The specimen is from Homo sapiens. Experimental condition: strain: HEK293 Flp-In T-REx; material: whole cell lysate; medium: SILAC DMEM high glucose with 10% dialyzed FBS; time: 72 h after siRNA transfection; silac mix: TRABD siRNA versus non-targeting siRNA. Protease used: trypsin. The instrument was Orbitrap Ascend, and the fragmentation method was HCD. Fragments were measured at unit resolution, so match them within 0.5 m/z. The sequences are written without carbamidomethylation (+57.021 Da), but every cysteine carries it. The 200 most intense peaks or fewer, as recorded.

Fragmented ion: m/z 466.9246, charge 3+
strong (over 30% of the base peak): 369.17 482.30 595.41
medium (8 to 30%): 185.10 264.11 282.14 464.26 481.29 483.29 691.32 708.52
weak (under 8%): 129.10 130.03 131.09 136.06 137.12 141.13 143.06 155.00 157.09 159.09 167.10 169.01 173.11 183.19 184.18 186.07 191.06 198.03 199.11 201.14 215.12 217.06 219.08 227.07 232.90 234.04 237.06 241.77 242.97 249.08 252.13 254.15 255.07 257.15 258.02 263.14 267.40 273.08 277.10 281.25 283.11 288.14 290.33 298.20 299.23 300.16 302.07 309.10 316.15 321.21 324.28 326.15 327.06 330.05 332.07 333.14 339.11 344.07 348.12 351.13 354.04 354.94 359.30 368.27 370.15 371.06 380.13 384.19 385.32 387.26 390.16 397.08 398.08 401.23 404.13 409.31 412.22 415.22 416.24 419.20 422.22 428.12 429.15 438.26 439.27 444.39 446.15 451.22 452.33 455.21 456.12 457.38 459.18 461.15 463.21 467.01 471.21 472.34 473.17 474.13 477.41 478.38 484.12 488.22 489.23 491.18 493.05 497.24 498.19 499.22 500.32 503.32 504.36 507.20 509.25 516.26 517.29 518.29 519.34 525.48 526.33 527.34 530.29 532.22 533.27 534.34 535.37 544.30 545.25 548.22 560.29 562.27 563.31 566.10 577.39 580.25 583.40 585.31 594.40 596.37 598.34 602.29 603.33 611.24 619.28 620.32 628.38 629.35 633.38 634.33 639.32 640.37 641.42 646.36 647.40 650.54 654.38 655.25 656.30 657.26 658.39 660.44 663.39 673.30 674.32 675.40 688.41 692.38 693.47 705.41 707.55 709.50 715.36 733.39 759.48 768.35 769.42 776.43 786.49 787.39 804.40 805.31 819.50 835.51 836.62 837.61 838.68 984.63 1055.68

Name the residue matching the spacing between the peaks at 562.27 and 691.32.
Taking the difference yields 129.05, in agreement with glutamate (E), residue mass 129.04.

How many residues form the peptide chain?
13 residues in total.

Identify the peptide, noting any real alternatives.
ASGQAFELILSPR(+10) [99%]

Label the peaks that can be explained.
* 131.09 = a2
* 159.09 = b2
* 185.10 = y1
* 264.11 = y2-H2O
* 282.14 = y2
* 369.17 = y3
* 370.15 = y3 iso1
* 415.22 = b5
* 416.24 = b5 iso1
* 464.26 = y4-H2O
* 482.30 = y4
* 483.29 = y4 iso1
* 562.27 = b6
* 577.39 = y5-H2O
* 595.41 = y5
* 596.37 = y5 iso1
* 691.32 = b7
* 692.38 = b7 iso1
* 708.52 = y6
* 709.50 = y6 iso1
* 804.40 = b8
* 805.31 = b8 iso1
* 837.61 = y7
* 838.68 = y7 iso1
* 984.63 = y8
* 1055.68 = y9

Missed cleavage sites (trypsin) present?
No missed cleavages.